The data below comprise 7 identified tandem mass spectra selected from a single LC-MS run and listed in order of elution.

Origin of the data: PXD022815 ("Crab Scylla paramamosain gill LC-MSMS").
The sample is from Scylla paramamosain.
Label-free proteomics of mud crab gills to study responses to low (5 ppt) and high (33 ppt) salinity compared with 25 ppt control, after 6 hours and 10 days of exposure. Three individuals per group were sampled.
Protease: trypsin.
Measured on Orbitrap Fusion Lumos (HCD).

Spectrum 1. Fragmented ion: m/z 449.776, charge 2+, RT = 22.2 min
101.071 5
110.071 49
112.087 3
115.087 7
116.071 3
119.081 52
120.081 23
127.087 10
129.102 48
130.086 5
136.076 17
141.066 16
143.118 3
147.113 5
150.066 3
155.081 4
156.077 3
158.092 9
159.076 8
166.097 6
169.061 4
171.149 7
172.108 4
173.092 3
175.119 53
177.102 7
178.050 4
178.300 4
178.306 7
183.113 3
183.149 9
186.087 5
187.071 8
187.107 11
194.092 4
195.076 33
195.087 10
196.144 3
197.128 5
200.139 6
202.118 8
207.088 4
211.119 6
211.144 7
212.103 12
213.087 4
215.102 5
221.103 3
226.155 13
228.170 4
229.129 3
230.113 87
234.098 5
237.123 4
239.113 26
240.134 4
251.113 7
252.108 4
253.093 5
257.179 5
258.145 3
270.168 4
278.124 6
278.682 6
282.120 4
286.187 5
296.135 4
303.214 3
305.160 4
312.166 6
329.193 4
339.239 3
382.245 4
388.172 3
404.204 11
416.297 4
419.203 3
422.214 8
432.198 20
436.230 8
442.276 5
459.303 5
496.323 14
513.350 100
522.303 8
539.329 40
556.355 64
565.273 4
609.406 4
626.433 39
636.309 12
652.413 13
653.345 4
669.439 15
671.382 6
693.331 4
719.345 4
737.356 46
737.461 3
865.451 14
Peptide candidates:
1. TQIPLK(+43.01)R - 85%
2. another sequence or form - 15%
Elemental formula: C39H71N13O11 | Explained intensity: 28%
Peak identities: imm. Q = 101.071 | imm. R-NH3 = 112.087 | y1-NH3+ = 158.092 | y1+ = 175.119 | a2+ = 202.118 | b2-H2O+ = 212.103 | b2-NH3+ = 213.087 | b2+ = 230.113 | y4-NH3++ = 270.168 | y4++ = 278.682 | y2-NH3+ = 329.193 | internal PLK(+43.01) = 382.245 | y3-NH3+ = 442.276 | y3+ = 459.303 | y4-NH3+ = 539.329 | y4+ = 556.355 | y5-NH3+ = 652.413 | y5+ = 669.439

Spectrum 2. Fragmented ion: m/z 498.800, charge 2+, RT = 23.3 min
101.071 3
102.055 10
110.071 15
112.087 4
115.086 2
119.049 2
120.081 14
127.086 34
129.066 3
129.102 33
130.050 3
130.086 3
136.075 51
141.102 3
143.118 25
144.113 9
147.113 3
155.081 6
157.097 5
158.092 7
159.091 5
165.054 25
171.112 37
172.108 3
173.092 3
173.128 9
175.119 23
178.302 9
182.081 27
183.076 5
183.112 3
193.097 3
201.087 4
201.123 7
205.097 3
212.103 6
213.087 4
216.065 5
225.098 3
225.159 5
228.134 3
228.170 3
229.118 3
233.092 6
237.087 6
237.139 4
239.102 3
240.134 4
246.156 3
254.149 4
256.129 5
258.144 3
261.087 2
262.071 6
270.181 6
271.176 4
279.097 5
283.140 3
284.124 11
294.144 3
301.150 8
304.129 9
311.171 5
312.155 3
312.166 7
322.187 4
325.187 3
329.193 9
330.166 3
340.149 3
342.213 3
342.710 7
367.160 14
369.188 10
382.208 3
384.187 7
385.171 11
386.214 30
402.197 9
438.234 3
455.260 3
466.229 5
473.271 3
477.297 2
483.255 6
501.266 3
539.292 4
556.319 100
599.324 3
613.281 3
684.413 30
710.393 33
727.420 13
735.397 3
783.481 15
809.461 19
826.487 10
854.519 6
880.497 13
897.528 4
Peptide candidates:
1. VAVK(+43.01)GLGPGR - 90%
Elemental formula: C43H77N15O12 | Explained intensity: 39%
Peak identities: imm. R-NH3 = 112.087 | a2+ = 143.118 | y1-NH3+ = 158.092 | b2+ = 171.112 | y1+ = 175.119 | internal GPG = 212.103 | internal GLG = 228.134 | b3+ = 270.181 | y3-NH3+ = 312.166 | internal GLGP = 325.187 | y3+ = 329.193 | internal AVK(+43.01) = 342.213 | y4-NH3+ = 369.188 | y4+ = 386.214 | y6-NH3+ = 539.292 | y6+ = 556.319 | y7-NH3+ = 710.393 | y7+ = 727.420 | y8-NH3+ = 809.461 | y8+ = 826.487 | y9-NH3+ = 880.497 | y9+ = 897.528

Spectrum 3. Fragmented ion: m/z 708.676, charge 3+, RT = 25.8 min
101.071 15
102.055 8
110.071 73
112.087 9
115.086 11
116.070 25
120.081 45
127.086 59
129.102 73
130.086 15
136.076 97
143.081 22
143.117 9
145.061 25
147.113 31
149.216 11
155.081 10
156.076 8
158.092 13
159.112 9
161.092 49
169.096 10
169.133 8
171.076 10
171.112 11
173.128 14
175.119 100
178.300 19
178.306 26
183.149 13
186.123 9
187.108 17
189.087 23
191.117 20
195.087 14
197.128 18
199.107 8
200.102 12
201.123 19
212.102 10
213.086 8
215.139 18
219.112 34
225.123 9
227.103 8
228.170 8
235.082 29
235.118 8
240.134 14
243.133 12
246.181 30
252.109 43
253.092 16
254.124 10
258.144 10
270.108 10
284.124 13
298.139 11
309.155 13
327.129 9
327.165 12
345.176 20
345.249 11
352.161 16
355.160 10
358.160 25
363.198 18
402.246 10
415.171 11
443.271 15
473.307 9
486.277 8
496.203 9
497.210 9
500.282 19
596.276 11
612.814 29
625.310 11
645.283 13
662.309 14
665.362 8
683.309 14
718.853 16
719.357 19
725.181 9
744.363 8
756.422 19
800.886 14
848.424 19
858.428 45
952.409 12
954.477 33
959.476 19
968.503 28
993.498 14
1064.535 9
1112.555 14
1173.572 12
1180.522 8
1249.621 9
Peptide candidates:
1. TSN(+0.98)GISVSQHGSPDGPEGAVVK - 85%
2. another sequence or form - 15%
Elemental formula: C88H142N26O35 | Explained intensity: 25%
Peak identities: imm. Q = 101.071 | imm. E = 102.055 | imm. H = 110.071 | y1-H2O+ = 129.102 | y1-NH3+ = 130.086 | y1+ = 147.113 | a2+ = 161.092 | b2-H2O+ = 171.076 | y3++ = 173.128 | b2+ = 189.087 | y2-H2O+ = 228.170 | y2+ = 246.181 | y3+ = 345.249 | y5+ = 473.307 | y13++ = 625.310 | y8+ = 756.422 | y20-H2O++ = 959.476 | y10+ = 968.503 | y12+ = 1112.555 | y13+ = 1249.621

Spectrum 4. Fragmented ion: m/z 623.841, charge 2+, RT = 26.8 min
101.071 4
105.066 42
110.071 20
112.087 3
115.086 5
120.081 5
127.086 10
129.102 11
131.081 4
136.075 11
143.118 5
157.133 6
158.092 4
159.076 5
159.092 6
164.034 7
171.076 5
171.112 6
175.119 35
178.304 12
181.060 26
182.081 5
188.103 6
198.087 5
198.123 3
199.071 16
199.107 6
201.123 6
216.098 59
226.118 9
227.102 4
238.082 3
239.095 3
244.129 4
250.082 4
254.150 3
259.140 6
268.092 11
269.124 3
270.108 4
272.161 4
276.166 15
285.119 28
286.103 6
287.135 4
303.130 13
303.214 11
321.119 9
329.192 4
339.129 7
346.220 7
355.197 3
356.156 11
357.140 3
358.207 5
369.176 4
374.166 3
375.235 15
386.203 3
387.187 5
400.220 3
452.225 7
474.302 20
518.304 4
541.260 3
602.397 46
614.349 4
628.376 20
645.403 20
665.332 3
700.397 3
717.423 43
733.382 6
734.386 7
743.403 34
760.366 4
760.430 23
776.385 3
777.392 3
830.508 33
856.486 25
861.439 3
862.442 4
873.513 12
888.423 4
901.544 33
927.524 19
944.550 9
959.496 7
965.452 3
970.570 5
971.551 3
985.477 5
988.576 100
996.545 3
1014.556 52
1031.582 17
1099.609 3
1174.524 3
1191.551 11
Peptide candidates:
1. SQSAIDK(+43.01)VVTR - 90%
Elemental formula: C51H91N17O19 | Explained intensity: 45%
Peak identities: imm. Q = 101.071 | imm. R-NH3 = 112.087 | internal SA-CO = 131.081 | y1-NH3+ = 158.092 | internal SA = 159.076 | y1+ = 175.119 | a2+ = 188.103 | b2-H2O+ = 198.087 | b2-NH3+ = 199.071 | internal VT = 201.123 | b2+ = 216.098 | internal SAI-H2O = 254.150 | y2-NH3+ = 259.140 | internal SAI = 272.161 | y2+ = 276.166 | b3-H2O+ = 285.119 | b3-NH3+ = 286.103 | internal DK(+43.01) = 287.135 | b3+ = 303.130 | b4-H2O+ = 356.156 | b4-NH3+ = 357.140 | y3-NH3+ = 358.207 | b4+ = 374.166 | y3+ = 375.235 | internal DK(+43.01)V = 386.203 | internal SAID = 387.187 | internal IDK(+43.01) = 400.220 | y4+ = 474.302 | y5-NH3+ = 628.376 | y5+ = 645.403 | y6-NH3+ = 743.403 | y6+ = 760.430 | y7-NH3+ = 856.486 | y7+ = 873.513 | y8-NH3+ = 927.524 | y8+ = 944.550 | y9-NH3+ = 1014.556 | y9+ = 1031.582

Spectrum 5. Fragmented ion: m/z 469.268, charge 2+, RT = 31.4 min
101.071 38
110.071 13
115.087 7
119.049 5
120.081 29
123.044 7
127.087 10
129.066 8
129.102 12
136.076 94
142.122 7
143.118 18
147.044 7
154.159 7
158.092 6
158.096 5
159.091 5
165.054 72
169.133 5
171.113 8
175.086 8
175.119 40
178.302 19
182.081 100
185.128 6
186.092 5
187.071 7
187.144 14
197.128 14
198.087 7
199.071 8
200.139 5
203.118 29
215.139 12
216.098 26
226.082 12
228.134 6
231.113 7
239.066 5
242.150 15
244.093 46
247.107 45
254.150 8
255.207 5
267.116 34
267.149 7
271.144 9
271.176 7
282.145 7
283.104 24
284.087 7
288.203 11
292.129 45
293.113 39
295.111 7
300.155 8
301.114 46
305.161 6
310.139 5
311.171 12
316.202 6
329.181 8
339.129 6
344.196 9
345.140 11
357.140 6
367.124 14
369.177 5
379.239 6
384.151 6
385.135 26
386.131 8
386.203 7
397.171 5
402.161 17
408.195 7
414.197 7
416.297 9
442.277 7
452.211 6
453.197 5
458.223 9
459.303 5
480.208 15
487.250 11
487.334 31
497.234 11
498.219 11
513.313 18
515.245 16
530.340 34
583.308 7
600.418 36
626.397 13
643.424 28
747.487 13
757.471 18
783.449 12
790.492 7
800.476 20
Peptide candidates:
1. M(+15.99)FLAK(+43.01)IR - 90%
Elemental formula: C42H72N12O10S | Explained intensity: 17%
Peak identities: imm. F = 120.081 | y1-NH3+ = 158.092 | y1+ = 175.119 | b2-CH4SO+ = 231.113 | a2+ = 267.116 | y2-NH3+ = 271.176 | y2+ = 288.203 | b2+ = 295.111 | b3-CH4SO+ = 344.196 | b3+ = 408.195 | y3-NH3+ = 442.277 | y3+ = 459.303 | y4-NH3+ = 513.313 | y4+ = 530.340 | y5-NH3+ = 626.397 | y5+ = 643.424 | y6+ = 790.492

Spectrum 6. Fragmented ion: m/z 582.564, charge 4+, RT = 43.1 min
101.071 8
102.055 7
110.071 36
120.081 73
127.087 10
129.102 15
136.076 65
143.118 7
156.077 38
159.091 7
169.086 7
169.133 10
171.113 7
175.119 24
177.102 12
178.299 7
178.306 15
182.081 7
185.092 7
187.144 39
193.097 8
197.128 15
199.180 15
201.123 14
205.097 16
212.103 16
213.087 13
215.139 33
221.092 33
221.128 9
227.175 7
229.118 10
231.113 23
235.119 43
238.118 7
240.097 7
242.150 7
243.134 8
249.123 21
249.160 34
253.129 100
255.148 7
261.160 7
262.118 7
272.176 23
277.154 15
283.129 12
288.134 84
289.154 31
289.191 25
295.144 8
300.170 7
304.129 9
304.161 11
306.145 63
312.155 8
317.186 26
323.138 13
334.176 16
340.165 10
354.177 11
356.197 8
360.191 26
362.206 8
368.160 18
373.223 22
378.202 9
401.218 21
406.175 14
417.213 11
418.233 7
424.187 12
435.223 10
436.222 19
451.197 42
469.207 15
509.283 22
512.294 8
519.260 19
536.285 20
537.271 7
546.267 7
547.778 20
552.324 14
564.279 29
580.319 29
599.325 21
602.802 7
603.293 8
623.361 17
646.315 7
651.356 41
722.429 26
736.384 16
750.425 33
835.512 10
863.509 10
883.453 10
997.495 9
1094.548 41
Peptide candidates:
1. (+27.99)-RIPNAAVLLEQPNFHSHTVR - 85%
2. another sequence or form - 15%
Elemental formula: C103H163N33O29 | Explained intensity: 28%
Peak identities: imm. Q = 101.071 | imm. E = 102.055 | imm. H = 110.071 | imm. F = 120.081 | y1+ = 175.119 | internal AAV = 242.150 | b4++ = 255.148 | internal PNAA = 354.177 | internal EQPN = 469.207 | b4+ = 509.283 | y4+ = 512.294 | y9++ = 547.778 | a5+ = 552.324 | b5+ = 580.319 | y5+ = 599.325 | y10-H2O++ = 602.802 | y10-NH3++ = 603.293 | a6+ = 623.361 | b6+ = 651.356 | a7+ = 722.429 | y6+ = 736.384 | b7+ = 750.425 | a8+ = 835.512 | b8+ = 863.509 | y7+ = 883.453 | y8+ = 997.495 | y9+ = 1094.548

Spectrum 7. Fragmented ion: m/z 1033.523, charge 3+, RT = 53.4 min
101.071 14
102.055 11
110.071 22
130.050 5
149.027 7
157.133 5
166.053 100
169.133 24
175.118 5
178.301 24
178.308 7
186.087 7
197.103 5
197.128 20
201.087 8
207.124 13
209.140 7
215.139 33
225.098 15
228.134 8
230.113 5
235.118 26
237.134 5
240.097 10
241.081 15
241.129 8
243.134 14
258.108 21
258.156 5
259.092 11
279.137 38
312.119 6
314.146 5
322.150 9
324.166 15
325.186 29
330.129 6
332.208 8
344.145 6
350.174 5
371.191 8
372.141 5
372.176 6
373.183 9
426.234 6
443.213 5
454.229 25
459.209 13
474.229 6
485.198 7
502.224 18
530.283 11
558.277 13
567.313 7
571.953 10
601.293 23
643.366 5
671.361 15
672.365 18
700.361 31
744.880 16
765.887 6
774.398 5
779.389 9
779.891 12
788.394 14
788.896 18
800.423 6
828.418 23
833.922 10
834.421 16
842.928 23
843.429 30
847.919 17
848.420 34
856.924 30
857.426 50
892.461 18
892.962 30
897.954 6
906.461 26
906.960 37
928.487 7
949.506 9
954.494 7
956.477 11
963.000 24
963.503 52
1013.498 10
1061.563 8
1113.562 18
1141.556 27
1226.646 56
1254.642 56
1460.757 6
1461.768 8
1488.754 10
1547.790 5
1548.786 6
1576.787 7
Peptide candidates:
1. TRDEVVQQGQLPHSHVLPVQELEEALM(+15.99) - 99%
Elemental formula: C133H216N38O45S | Explained intensity: 69%
Peak identities: imm. Q = 101.071 | imm. E = 102.055 | imm. H = 110.071 | y1+ = 166.053 | y2-CH4SO+ = 215.139 | b2-NH3+ = 241.129 | b2+ = 258.156 | y2+ = 279.137 | internal EEA-H2O = 312.119 | internal QQG = 314.146 | internal PHS = 322.150 | internal SHV = 324.166 | internal PVQ = 325.186 | internal EEA = 330.129 | internal DEV = 344.145 | y3+ = 350.174 | internal QEL = 371.191 | internal ELE = 372.176 | b3+ = 373.183 | internal DEVV = 443.213 | internal PVQE = 454.229 | internal PHSH = 459.209 | a4+ = 474.229 | b4-NH3+ = 485.198 | b4+ = 502.224 | internal PHSHV = 558.277 | internal PVQEL = 567.313 | b5+ = 601.293 | internal PHSHVL = 671.361 | a6+ = 672.365 | b6+ = 700.361 | b13++ = 744.880 | b14-H2O++ = 779.389 | b14-H2O++ M+1 = 779.891 | b14++ = 788.394 | b14++ M+1 = 788.896 | a7+ = 800.423 | b7+ = 828.418 | b15-H2O++ = 847.919 | b15-H2O++ M+1 = 848.420 | b15++ = 856.924 | b15++ M+1 = 857.426 | b16-NH3++ = 897.954 | b16++ = 906.461 | b16++ M+1 = 906.960 | a8+ = 928.487 | b17-NH3++ = 954.494 | b8+ = 956.477 | b17++ = 963.000 | b17++ M+1 = 963.503 | b9+ = 1013.498 | a10+ = 1113.562 | b10+ = 1141.556 | a11+ = 1226.646 | b11+ = 1254.642 | a13+ = 1460.757 | a13+ M+1 = 1461.768 | b13+ = 1488.754